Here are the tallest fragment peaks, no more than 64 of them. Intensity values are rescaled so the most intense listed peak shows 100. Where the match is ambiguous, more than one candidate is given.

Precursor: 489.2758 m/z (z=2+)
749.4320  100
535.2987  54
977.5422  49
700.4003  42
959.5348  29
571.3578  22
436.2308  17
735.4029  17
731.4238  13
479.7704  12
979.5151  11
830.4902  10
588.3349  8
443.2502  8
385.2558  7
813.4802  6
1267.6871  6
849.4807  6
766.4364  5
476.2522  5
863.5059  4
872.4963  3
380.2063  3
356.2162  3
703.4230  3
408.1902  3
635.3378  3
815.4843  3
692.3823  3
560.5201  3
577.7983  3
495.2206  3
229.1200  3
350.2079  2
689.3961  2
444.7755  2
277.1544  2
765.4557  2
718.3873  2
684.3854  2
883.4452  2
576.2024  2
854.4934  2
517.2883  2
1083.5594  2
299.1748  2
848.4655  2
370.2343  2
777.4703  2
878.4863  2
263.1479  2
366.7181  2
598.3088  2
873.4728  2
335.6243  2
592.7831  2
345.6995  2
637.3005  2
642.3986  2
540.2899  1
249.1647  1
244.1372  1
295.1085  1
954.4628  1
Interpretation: DIK(+86.04)VFNR 0.90
Modifications: hydroxyisobutyrylation on K3 | Monoisotopic mass: 976.5342 Da | Share of listed intensity explained: 45% | Protein match: Prolow-density lipoprotein receptor-related protein 1 (Lrp1, Q91ZX7) | Observed mass: 976.537 Da
Fragment assignments: y3 436.2308 | y4 535.2987 | y5 749.4320 | b2 229.1200 | b3 443.2502 | y4-H2O 517.2883 | b4-NH3 2+ 263.1479 | p 977.5422

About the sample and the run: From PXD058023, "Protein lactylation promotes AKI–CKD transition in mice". This sample is of Mus musculus origin. Sample details: material: kidney. The enzyme used for digestion was trypsin. Acquisition was done on timsTOF Pro. Processing: isotope clusters collapsed and converted to charge 1; other peaks left as measured.